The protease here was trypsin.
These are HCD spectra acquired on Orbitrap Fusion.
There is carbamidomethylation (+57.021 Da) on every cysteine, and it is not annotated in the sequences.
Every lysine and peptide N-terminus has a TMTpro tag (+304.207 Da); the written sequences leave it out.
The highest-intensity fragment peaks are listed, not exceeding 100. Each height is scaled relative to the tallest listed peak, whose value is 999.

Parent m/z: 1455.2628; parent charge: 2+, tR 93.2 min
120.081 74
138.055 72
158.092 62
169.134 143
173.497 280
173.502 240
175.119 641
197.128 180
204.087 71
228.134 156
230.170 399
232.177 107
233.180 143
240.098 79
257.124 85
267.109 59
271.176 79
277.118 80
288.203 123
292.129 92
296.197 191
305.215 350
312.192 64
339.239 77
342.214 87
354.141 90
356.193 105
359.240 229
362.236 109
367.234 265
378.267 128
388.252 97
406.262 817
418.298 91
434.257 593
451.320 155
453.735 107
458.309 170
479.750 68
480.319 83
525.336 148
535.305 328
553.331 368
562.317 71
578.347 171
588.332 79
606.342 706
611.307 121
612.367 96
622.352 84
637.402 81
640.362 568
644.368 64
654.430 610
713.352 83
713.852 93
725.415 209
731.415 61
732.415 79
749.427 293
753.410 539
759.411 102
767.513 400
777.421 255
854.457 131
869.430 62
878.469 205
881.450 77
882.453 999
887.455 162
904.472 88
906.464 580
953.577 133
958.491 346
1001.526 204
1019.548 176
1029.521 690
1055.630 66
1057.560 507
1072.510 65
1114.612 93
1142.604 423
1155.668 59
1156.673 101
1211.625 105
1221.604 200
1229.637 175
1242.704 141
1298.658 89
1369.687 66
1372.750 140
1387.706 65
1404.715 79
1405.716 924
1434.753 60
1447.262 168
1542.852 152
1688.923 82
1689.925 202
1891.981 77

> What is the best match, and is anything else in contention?
TFSHELSDFGLESTTGEIPVVAIR
Probability: 99%

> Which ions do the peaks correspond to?
m/z 175.12: y1
m/z 288.20: y2
m/z 359.24: y3
m/z 458.31: y4
m/z 654.43: y6
m/z 767.51: y7
m/z 953.58: y9
m/z 1155.67: y11
m/z 1242.70: y12
m/z 1688.92: y16
m/z 406.26: b1
m/z 553.33: b2
m/z 640.36: b3
m/z 777.42: b4
m/z 906.46: b5
m/z 1019.55: b6
m/z 1221.60: b8
m/z 158.09: y1-NH3
m/z 271.18: y2-NH3
m/z 342.21: y3-NH3
m/z 637.40: y6-NH3
m/z 622.35: b3-H2O
m/z 759.41: b4-H2O
m/z 378.27: a1
m/z 525.34: a2
m/z 612.37: a3
m/z 749.43: a4
m/z 878.47: a5
m/z 296.20: int. PVV
m/z 354.14: int. SHE
m/z 367.23: int. PVVA
m/z 480.32: int. PVVAI
m/z 120.08: Imm-F
m/z 305.22: tag ion

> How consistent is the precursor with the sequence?
Calculated m/z: 1455.2644; error: -1.1 ppm.

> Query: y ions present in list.
y1, y2, y3, y4, y6, y7, y9, y11, y12 and y16.